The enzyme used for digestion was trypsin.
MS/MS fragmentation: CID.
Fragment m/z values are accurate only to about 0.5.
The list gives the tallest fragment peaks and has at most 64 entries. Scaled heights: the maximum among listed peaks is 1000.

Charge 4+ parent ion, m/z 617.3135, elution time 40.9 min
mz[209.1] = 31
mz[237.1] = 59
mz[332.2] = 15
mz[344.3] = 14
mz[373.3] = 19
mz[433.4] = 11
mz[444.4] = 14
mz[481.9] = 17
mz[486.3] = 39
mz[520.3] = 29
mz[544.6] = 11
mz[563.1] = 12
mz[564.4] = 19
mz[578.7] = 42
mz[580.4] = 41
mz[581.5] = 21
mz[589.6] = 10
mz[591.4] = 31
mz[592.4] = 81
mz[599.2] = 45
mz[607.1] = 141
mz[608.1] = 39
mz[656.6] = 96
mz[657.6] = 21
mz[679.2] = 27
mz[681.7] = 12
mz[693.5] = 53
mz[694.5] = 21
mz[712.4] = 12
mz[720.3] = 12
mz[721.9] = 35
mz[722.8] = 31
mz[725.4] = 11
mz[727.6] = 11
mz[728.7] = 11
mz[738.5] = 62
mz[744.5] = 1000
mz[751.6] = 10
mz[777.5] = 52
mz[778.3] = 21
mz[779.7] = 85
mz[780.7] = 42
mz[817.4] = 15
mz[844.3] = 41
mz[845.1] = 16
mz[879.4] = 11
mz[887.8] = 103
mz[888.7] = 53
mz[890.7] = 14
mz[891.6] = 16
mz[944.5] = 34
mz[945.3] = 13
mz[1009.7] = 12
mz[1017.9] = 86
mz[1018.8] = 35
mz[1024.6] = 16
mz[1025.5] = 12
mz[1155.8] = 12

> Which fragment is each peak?
591.4 (y(5)+), 777.5 (y(7)+), 607.1 (y(11)++), 721.9 (y(13)++), 779.7 (y(14)++), 844.3 (y(15)++), 887.8 (y(16)++), 592.4 (y(16)+++), 1017.9 (y(18)++), 744.5 (y(20)+++), 237.1 (b(2)+), 580.4 (b(5)+), 693.5 (b(6)+), 209.1 (a(2)+), 656.6 (y(12)++ or b(12)++), 581.5 (b(5)+ isotope), 694.5 (b(6)+ isotope), 778.3 (y(7)+ isotope)

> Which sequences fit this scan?
HVPVFISEDMVGHKLGEFAPTR (confidence 0.99)

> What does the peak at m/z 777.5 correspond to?
The annotation at m/z 777.5 is y(7)+, which stands for the last 7 residues (GEFAPTR), charge 1+.

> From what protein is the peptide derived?
Small ribosomal subunit protein uS19 (rpsS, P21476), residues 57 to 78.

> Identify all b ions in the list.
b2, b5 and b6.